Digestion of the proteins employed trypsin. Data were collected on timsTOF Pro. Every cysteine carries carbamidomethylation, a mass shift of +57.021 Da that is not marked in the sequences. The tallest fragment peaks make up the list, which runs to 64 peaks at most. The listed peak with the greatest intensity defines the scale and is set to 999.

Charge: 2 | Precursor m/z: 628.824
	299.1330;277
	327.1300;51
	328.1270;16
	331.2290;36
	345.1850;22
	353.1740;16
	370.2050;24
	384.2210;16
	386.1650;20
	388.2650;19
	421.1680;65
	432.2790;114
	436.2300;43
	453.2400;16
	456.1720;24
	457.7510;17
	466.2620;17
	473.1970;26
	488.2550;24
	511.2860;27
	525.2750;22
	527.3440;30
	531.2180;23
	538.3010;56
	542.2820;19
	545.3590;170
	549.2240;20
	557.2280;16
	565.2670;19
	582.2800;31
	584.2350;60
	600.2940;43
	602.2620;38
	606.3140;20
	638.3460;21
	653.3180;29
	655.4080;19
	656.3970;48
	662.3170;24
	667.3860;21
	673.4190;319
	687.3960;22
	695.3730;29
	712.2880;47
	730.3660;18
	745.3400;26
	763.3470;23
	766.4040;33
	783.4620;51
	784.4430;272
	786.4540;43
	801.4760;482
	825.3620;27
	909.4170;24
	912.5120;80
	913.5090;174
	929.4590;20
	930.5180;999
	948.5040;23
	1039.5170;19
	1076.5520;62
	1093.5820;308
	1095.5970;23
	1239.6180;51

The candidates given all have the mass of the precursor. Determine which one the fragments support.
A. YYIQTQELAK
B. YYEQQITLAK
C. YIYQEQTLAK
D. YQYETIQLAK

B, YYEQQITLAK.

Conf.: 99%
Labelled peaks:
mz,ion
930.5180,y8
801.4760,y7
673.4190,y6
1093.5820,y9
299.1330,a2
784.4430,y7-NH3
545.3590,y5
432.2790,y4
912.5120,y8-H2O
421.1680,internal YEQ
1076.5520,y9-NH3
584.2350,b4
783.4620,y7-H2O
327.1300,b2
656.3970,y6-NH3
712.2880,b5
331.2290,y3
527.3440,y5-H2O
825.3620,b6
456.1720,b3
370.2050,internal QQI
386.1650,internal EQQ
549.2240,internal YEQQ
655.4080,y6-H2O